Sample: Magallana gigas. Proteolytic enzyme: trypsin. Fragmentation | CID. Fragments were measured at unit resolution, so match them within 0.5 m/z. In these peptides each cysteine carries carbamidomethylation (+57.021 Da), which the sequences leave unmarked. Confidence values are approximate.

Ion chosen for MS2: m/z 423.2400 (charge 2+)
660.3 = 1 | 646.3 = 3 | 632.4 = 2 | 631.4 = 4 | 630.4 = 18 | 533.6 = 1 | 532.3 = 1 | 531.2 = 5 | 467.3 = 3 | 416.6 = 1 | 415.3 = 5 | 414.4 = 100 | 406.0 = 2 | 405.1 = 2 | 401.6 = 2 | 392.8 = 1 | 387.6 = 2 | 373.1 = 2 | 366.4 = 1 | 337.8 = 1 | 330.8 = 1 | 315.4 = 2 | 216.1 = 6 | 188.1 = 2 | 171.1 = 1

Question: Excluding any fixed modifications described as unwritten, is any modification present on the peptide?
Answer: Negative.

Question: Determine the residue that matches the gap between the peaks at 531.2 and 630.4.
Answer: A difference of 99.2 is observed; it matches valine (V), residue mass 99.1.

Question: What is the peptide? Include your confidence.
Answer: NTVDVAVK, probability 98%

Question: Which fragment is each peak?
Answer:
- 216.1: b2
- 414.4: prec-18^2
- 531.2: y5
- 532.3: y5 M+1
- 630.4: y6
- 631.4: y6 M+1